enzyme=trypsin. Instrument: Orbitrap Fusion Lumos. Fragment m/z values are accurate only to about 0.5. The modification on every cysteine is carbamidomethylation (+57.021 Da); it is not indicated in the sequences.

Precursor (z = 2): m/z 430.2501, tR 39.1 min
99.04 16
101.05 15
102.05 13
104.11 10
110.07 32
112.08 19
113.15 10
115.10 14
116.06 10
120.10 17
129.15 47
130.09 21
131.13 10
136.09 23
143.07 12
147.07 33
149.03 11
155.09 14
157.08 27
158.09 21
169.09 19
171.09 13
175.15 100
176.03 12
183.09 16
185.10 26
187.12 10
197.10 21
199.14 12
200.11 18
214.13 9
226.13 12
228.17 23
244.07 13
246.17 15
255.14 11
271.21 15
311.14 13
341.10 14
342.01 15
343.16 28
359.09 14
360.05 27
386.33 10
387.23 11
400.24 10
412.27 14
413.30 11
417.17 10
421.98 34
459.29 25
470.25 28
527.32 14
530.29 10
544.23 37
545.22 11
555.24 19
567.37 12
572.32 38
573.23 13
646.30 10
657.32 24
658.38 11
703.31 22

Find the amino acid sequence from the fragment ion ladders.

A neutral mass of 858.486 Da follows from the precursor at m/z 430.2501 with charge 2+.

We read the y series from the C-terminus, starting from water plus a proton (19.018):
y1 175.15: +156.13 = R
y 646.30: +471.15 = an unassigned stretch
y 703.31: +57.01 = G
From the final y ion to the whole peptide (MH+): 156.18 = R

b ladder from the N-terminus, baseline proton = 1.007:
b2 214.13: +213.12 = a gap that fits G + R, or N + V (order open)
b 459.29: +245.16 = a gap that fits M + N (order open)
b 572.32: +113.03 = L/I
Remainder from the last b ion to MH+ minus water: 269.16 = a gap that fits L/I + R (order open)

Between the cleavages of b 572.32 and y 175.15, by the precursor mass: 113.03 = L/I

These singly charged ions give only part of the sequence: RG(245.16 Da)LLR. L is written for L/I.

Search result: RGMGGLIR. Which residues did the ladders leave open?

MGG weighs 245.083, for the gap of 245.16.
The peptide's calculated mass is 858.486 Da.

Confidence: 0.99
Fragment ions: 175.15 [y1] | 129.15 [a1] | 572.32 [b6] | 459.29 [b5] | 703.31 [y7] | 197.10 [b2-NH3] | 573.23 [b6 isotope] | 104.11 [Imm-M] | 646.30 [y6] | 214.13 [b2]